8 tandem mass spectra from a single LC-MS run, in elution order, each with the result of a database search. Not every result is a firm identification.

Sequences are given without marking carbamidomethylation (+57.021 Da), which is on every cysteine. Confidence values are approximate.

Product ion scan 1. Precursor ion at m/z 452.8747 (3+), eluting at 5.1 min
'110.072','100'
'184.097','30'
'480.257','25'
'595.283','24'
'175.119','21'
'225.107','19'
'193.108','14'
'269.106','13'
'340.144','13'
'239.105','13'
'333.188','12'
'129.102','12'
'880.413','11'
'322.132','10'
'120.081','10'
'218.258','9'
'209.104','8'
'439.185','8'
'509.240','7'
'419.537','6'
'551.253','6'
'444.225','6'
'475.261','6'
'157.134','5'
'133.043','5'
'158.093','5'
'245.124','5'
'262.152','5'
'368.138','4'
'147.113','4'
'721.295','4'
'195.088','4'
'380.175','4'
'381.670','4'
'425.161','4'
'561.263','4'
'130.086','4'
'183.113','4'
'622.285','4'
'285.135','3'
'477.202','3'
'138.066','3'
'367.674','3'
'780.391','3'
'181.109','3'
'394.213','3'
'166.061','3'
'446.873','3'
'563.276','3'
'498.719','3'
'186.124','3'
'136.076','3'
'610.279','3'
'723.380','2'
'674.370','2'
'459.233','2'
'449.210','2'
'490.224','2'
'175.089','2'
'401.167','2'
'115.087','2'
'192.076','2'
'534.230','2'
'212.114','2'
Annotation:
y1	175.119
y2	262.152
y3	333.188
y4	480.257
y5	595.283
y7	880.413
y8 2+	509.240
y10 2+	610.279
b2	269.106
b3	340.144
b4	477.202
b4 2+	239.105
b5	534.230
b6 2+	381.670
b7 2+	439.185
y1-NH3	158.093
y2-NH3	245.124
b3-H2O	322.132
a4	449.210
precursor-H2O 3+	446.873
internal-AH-CO	181.109
internal-HG	195.088
internal-AH	209.104
internal-GK[+100.0160]D	401.167
imm. H	110.072
imm. F	120.081
Match: HMAHGK[+100.0160]DFASR, 0.90
Elemental formula: C57H85N19O18S; Precursor mass error: -1.3 ppm; Protein match: Dihydrolipoyl dehydrogenase, mitochondrial (Dld, O08749)

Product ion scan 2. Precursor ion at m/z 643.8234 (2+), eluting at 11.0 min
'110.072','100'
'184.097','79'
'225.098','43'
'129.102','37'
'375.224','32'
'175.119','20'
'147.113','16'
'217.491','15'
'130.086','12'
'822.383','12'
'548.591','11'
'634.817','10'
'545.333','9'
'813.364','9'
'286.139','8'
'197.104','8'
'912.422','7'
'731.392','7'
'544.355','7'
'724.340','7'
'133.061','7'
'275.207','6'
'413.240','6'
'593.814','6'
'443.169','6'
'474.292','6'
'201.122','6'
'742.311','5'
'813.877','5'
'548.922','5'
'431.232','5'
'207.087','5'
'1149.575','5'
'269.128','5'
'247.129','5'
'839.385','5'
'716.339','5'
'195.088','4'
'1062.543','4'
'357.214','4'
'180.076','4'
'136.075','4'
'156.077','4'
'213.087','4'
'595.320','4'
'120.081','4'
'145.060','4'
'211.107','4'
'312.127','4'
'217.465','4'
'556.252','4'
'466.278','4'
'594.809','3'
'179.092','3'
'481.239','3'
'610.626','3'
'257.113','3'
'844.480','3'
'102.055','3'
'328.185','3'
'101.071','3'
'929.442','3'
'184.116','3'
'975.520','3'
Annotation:
y1	147.113
y2	375.224
y3	474.292
y4	545.333
y6	731.392
y7	844.480
y8	975.520
y9	1062.543
y10	1149.575
b2	225.098
b3	312.127
b4	443.169
b5	556.252
b7	742.311
b8	813.364
b9	912.422
y1-H2O	129.102
y1-NH3	130.086
y2-H2O	357.214
b2-H2O	207.087
a2	197.104
precursor-H2O 2+	634.817
internal-DAV	286.139
internal-VK[+100.0160]	328.185
imm. H	110.072
Match: HSSMIADAVK[+100.0160]K, 0.90
Elemental formula: C54H91N15O19S; Precursor mass error: -1.1 ppm; Protein match: Isocitrate dehydrogenase [NAD] subunit, mitochondrial (Idh3b, Q91VA7)

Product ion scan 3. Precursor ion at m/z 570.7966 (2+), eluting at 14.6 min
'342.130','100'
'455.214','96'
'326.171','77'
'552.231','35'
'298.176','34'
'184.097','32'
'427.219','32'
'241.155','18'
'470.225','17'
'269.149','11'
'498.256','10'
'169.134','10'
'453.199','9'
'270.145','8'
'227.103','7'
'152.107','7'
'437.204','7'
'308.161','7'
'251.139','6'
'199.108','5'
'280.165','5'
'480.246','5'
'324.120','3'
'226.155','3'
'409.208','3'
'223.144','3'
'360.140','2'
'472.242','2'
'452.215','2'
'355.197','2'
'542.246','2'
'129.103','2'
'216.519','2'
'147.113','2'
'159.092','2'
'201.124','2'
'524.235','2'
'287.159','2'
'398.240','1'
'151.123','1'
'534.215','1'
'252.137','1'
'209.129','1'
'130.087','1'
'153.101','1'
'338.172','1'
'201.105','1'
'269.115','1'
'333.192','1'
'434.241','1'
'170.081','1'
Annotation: no assignments
Match: unassigned

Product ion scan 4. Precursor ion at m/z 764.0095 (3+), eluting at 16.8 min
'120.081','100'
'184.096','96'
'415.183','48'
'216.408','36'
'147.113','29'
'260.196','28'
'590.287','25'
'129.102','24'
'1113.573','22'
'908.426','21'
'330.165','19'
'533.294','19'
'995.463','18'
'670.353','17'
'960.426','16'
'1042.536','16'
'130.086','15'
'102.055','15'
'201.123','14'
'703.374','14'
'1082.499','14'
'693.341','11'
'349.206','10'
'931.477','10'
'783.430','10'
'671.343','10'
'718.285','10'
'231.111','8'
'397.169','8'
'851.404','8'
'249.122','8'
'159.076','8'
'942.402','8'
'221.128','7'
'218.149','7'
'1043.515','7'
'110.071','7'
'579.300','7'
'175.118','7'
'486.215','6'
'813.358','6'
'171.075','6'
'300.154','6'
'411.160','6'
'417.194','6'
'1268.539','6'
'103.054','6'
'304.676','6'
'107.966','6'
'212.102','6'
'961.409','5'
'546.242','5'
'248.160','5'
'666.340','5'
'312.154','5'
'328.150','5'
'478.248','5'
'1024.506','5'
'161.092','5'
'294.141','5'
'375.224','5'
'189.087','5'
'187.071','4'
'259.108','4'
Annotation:
y1	147.113
y2	248.160
y3	349.206
y4	478.248
y5	579.300
y6	693.341
y8	851.404
y9	908.426
y10	995.463
y11	1082.499
b2	330.165
b3	417.194
b4	546.242
b6	718.285
b8	960.426
y1-H2O	129.102
y1-NH3	130.086
b2-H2O	312.154
b7-H2O	813.358
b8-H2O	942.402
internal-GLE	300.154
internal-EN[+0.9840]GL	415.183
imm. E	102.055
imm. F	120.081
Match: TK[+100.0160]SEN[+0.9840]GLEFTSSGSANTETTK, 0.90
Elemental formula: C93H148N24O43; Precursor mass error: -2.9 ppm; Protein match: Non-selective voltage-gated ion channel VDAC1 (Vdac1, Q60932)

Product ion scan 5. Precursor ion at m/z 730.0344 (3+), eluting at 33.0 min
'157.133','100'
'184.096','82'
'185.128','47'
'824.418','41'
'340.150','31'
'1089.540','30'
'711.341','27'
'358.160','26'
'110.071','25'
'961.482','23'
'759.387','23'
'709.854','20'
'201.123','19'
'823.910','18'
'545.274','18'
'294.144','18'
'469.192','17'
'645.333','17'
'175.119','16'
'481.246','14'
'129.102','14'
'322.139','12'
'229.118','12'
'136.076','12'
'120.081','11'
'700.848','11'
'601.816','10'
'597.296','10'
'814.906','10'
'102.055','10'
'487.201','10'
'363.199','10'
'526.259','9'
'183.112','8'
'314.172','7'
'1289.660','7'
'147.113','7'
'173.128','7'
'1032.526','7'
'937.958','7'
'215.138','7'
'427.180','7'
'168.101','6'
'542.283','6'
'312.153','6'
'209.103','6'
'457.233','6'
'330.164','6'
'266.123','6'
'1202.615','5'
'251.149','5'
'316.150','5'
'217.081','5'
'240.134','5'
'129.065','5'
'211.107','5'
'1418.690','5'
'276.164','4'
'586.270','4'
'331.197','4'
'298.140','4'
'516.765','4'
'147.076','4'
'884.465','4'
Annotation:
y1	175.119
y2	276.164
y3	363.199
y4	526.259
y5	597.296
y6	711.341
y7	824.418
y8	961.482
y8 2+	481.246
y9	1032.526
y9 2+	516.765
y10	1089.540
y10 2+	545.274
y11	1202.615
y11 2+	601.816
y12	1289.660
y12 2+	645.333
y13	1418.690
y13 2+	709.854
y14 2+	759.387
y15 2+	823.910
y16 2+	937.958
b2	185.128
b3	314.172
b4	542.283
y13-H2O 2+	700.848
y15-H2O 2+	814.906
a2	157.133
internal-GA	129.065
internal-SI-CO	173.128
internal-SI-H2O	183.112
internal-SI	201.123
internal-AH	209.103
internal-EV-H2O	211.107
internal-ES	217.081
internal-EV	229.118
internal-HL	251.149
internal-GAH	266.123
internal-VES-H2O	298.140
internal-ESI-H2O	312.153
internal-VES	316.150
internal-AYS	322.139
internal-ESI	330.164
internal-EK[+100.0160]-H2O	340.150
internal-EK[+100.0160]	358.160
internal-EK[+100.0160]E-H2O	469.192
internal-EK[+100.0160]E	487.201
internal-EK[+100.0160]EV	586.270
imm. E	102.055
imm. H	110.071
imm. Y	136.076
Match: ALEK[+100.0160]EVESIGAHLNAYSTR, 0.90
Elemental formula: C94H150N26O34; Precursor mass error: +0.3 ppm; Protein match: Cytochrome b-c1 complex subunit 1, mitochondrial (Uqcrc1, Q9CZ13)

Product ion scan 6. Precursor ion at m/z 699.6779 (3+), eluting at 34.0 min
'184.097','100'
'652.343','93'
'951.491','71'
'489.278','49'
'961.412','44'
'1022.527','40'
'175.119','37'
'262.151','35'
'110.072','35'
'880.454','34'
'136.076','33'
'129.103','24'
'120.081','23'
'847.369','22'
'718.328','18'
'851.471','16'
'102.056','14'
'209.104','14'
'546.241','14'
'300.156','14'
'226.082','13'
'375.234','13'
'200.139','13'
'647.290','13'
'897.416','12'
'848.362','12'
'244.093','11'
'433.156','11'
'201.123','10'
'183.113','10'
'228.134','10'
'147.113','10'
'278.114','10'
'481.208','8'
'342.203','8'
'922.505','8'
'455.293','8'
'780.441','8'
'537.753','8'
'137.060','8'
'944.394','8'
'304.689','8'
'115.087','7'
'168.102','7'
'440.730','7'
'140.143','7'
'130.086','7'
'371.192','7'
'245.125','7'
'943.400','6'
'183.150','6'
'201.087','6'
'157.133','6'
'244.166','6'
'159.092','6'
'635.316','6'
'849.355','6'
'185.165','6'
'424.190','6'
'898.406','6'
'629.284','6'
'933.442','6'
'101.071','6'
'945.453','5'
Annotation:
y1	175.119
y2	262.151
y3	375.234
y4	489.278
y5	652.343
y6	880.454
y6 2+	440.730
y7	951.491
y8	1022.527
b5	546.241
b6	647.290
b7	718.328
b8	847.369
b9	961.412
y2-NH3	245.125
y5-NH3	635.316
b6-H2O	629.284
b9-CH4SO	897.416
b9-H2O	943.400
b9-NH3	944.394
a2	183.150
internal-IS-H2O	183.113
internal-NL-CO	200.139
internal-AE	201.087
internal-IS	201.123
internal-EN-H2O	226.082
internal-NL	228.134
internal-EN	244.093
internal-YN	278.114
internal-AK[+100.0160]	300.156
internal-AAK[+100.0160]	371.192
internal-PMGM[+15.9949]	433.156
imm. E	102.056
imm. Y	136.076
Match: LPMGM[+15.9949]TAENLAAK[+100.0160]YNISR as its M+1 isotope, 0.45; alternatively LPM[+15.9949]GMTAENLAAK[+100.0160]YNISR as its M+1 isotope, 0.45
Localization is not certain.
Protein match: 3-ketoacyl-CoA thiolase, mitochondrial (Acaa2, Q8BWT1)

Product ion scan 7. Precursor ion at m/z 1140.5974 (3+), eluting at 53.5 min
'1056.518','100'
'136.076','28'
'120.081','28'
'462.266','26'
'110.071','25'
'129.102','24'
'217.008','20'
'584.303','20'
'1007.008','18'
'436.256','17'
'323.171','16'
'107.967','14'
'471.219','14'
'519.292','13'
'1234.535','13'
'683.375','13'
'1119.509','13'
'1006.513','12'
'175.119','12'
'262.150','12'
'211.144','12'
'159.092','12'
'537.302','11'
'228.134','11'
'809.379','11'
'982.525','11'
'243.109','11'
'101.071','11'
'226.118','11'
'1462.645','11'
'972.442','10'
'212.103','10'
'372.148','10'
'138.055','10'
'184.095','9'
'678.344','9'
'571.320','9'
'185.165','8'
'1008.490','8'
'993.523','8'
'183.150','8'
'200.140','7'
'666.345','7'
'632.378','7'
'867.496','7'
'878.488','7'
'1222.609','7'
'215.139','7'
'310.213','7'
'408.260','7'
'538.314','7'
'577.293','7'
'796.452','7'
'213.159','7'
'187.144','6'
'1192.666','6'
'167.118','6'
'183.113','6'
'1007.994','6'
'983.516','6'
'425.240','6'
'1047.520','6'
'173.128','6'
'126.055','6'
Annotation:
y1	175.119
y2	262.150
y4	462.266
y5	577.293
y6	678.344
y7	809.379
y8	972.442
y9	1119.509
y10	1234.535
y11	1462.645
y16 2+	1007.994
y17 2+	1056.518
b2	213.159
b5	584.303
b6	683.375
b7	796.452
b8	867.496
b9	982.525
y17-H2O 2+	1047.520
b6-NH3	666.345
a2	185.165
internal-LT-CO	187.144
internal-LT	215.139
internal-PQ	226.118
internal-NQ	243.109
internal-LVP	310.213
internal-PPQ	323.171
internal-NQE	372.148
internal-PPQL	436.256
internal-VNQE	471.219
internal-PPQLT	537.302
imm. Q	101.071
imm. F	120.081
imm. Y	136.076
y16 2+ M+1	1008.490
Match: LVNQEVLADP[+15.9949]LVPPQLTIK[+100.0160]DFYMTDSISR as its M+1 isotope, 0.40

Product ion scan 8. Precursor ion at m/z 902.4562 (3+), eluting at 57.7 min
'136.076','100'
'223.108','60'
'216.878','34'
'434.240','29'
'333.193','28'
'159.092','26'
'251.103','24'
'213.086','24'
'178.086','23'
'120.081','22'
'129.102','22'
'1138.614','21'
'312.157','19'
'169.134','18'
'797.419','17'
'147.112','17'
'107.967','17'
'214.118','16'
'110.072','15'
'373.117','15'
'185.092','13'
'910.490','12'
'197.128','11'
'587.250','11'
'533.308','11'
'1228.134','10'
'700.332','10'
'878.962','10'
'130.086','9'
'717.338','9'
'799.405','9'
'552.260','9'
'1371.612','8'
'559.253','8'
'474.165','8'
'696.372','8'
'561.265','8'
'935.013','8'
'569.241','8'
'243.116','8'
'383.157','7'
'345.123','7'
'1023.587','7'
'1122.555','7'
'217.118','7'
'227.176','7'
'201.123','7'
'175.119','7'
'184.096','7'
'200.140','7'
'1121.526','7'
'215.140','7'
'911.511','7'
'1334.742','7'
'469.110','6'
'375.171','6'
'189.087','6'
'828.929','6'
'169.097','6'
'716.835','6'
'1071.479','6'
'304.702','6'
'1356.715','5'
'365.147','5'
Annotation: no assignments
Match: none found

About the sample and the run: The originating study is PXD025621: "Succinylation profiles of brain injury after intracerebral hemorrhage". Sampled organism(s): Mus musculus. Recorded for this sample: strain: C57BL/6; material: brain tissue; treatment: sham (saline injection); time: 3 days after surgery; extract: succinyllysine-enriched peptides. Protein cleavage by trypsin. Instrument used: Q Exactive HF. Fragmentation used: HCD.